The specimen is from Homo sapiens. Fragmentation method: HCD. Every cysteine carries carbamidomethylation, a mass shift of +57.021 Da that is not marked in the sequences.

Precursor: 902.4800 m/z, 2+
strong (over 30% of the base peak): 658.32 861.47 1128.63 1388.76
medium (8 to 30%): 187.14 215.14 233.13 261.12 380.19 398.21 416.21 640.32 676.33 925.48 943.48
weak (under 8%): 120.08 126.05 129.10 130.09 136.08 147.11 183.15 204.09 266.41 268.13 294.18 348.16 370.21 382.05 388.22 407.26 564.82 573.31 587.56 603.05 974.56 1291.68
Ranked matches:
1. TLGGSPYPGIPVEELFK (0.99)
Theoretical neutral mass: 1802.9455 Da | Precursor mass error: -0.0 ppm | Intensity explained: 88% | Bonds covered: 9 of 16 | Precursor neutral mass: 1802.945 Da | Order taken from the database: T1-L2, G3-S5, P8-G9, P11-E14
Peak labels:
F immonium 120.08
y1-H2O+ 129.10
y1-NH3+ 130.09
Y immonium 136.08
y1+ 147.11
a2+ 187.14
b2+ 215.14
internal PY-CO 233.13
internal PY 261.12
y2+ 294.18
internal SPY 348.16
a5+ 388.22
b5-H2O+ 398.21
y3+ 407.26
b5+ 416.21
y10++ 564.82
b7-H2O+ 658.32
b7+ 676.33
y7+ 861.47
b10-H2O+ 925.48
b10+ 943.48
y8+ 974.56
y10+ 1128.63
y11+ 1291.68
y12+ 1388.76